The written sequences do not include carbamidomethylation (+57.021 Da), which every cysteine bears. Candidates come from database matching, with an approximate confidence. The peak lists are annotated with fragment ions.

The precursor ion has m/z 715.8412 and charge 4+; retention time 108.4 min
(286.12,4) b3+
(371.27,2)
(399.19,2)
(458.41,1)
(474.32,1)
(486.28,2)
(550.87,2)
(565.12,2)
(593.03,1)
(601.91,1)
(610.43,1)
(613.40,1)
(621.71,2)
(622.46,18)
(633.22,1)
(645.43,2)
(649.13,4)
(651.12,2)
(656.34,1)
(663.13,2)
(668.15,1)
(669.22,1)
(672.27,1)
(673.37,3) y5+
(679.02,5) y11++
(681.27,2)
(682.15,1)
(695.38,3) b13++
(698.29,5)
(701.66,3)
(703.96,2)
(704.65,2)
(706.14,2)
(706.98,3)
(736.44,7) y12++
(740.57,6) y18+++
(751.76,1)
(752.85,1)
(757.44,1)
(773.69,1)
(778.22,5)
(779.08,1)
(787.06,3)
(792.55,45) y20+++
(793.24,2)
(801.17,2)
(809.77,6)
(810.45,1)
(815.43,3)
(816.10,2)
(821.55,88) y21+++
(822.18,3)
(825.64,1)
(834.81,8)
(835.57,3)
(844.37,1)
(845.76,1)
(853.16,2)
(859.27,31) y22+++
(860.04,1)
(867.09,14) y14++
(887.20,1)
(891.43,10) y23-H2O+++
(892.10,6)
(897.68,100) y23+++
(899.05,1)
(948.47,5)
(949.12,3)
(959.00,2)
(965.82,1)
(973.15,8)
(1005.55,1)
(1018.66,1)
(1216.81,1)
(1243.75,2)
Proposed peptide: GLDISGVSHVYNFDIPQDTESYTHR[Label:13C(6)15N(4)], probability 0.99
Share of listed intensity explained: 67%; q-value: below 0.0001; Source protein: DEAD-box ATP-dependent RNA helicase CshA (cshA, Q99SH6); Protein's organism: Staphylococcus aureus; Order not fixed by the main ion series: G1-L2, G6-V7, S8-Y11, N12-F13, I15-E20, S21-R25

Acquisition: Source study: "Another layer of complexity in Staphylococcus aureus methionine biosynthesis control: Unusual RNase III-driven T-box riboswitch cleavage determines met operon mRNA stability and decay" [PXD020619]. The sample originates from Staphylococcus aureus subsp. aureus str. Newman. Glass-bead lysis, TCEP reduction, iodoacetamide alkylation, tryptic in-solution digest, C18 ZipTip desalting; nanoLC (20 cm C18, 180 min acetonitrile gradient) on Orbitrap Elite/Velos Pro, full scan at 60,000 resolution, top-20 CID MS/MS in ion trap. Proteins were cut into peptides with trypsin. Fragmentation was carried out by CID. Fragment masses are of low resolution, good to about 0.5 m/z.